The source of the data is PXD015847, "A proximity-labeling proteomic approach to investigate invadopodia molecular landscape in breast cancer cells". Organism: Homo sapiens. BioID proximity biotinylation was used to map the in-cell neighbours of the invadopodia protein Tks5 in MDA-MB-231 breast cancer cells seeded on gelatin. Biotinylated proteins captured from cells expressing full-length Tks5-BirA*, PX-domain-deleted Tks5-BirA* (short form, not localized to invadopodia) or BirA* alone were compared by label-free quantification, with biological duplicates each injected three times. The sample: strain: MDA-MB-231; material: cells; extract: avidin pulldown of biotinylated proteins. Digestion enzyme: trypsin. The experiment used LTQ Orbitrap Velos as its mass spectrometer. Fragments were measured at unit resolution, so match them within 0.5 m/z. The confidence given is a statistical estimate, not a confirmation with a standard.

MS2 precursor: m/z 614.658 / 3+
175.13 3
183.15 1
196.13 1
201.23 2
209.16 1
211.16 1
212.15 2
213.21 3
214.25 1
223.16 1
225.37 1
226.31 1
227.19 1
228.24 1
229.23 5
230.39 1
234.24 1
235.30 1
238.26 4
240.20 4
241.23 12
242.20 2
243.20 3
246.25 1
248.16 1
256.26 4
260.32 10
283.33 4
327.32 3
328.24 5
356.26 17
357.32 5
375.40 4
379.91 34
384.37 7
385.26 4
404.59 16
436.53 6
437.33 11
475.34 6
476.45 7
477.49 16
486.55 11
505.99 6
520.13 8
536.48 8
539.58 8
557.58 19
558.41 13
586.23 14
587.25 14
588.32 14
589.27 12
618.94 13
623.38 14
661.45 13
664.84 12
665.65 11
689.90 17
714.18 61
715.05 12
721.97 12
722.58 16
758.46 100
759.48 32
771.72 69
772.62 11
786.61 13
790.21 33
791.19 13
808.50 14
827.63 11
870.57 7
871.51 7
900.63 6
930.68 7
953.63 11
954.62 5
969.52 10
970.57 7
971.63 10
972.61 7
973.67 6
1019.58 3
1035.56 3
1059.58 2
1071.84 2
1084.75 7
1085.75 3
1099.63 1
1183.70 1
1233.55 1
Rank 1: (cam)-DKVELEVTLPGEGKDR (25%); or D(cam)KVELEVTLPGEGKDR (20%); or DKVE(cam)LEVTLPGEGKDR (10%); or DK(cam)VELEVTLPGEGKDR (10%)
Precursor neutral mass: 1840.952 Da
Assigned peaks for the leading candidate:
175.13  y1+
238.26  y4++
283.33  b2-H2O+
379.91  y7++
436.53  y8++
475.34  y4+
477.49  b8-H2O++
486.55  b8++
536.48  y10++
557.58  y15+++
661.45  y6+
721.97  y13++
758.46  y7+
759.48  y7+ M+1
771.72  y14++
870.57  b7+
953.63  b8-H2O+
954.62  b8-H2O+ M+1
971.63  b8+
1084.75  b9+
1085.75  b9+ M+1